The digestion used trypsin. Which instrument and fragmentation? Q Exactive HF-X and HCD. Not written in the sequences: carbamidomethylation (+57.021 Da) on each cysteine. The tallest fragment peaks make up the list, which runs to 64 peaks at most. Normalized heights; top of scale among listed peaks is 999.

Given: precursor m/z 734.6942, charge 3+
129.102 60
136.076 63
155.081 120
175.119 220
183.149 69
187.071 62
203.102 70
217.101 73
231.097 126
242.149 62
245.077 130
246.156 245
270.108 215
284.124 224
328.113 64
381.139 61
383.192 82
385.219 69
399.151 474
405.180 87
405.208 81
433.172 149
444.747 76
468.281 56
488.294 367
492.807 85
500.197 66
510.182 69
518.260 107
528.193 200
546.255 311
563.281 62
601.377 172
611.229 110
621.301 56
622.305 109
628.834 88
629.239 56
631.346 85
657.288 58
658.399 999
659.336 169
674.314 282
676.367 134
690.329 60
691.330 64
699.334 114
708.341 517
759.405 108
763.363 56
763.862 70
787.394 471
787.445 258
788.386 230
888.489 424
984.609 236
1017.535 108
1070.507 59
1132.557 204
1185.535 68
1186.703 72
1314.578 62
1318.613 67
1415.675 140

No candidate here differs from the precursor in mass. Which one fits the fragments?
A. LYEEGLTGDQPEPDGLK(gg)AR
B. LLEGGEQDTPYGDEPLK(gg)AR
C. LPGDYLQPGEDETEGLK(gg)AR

Answer: C, LPGDYLQPGEDETEGLK(gg)AR.

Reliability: 99%
Assigned peaks:
  658.399 y5
  708.341 y12^2+
  399.151 PGED internal
  787.394 b7
  888.489 y7
  488.294 y3
  546.255 b5
  674.314 PGDYLQ internal
  787.445 y6
  246.156 y2
  284.124 PGE internal
  175.119 y1
  270.108 PGD internal
  1132.557 y9
  528.193 PGEDE internal
  601.377 y4
  659.336 b6
  433.172 PGDY internal
  1415.675 y12
  245.077 ED internal
  231.097 ET internal
  155.081 PG internal
  699.334 y12-18^2+
  759.405 a7
  1017.535 y8
  518.260 a5
  631.346 a6
  383.192 b4
  444.747 y7^2+
  203.102 ET-28 internal
  763.862 y13-17^2+
  385.219 y6-18^2+
  183.149 a2
  1185.535 b11
  1318.613 y11
  136.076 immonium Y
  187.071 GE internal
  1314.578 b12
  242.149 LQ internal
  1070.507 b10
  763.363 y13-18^2+
  629.239 PGEDET internal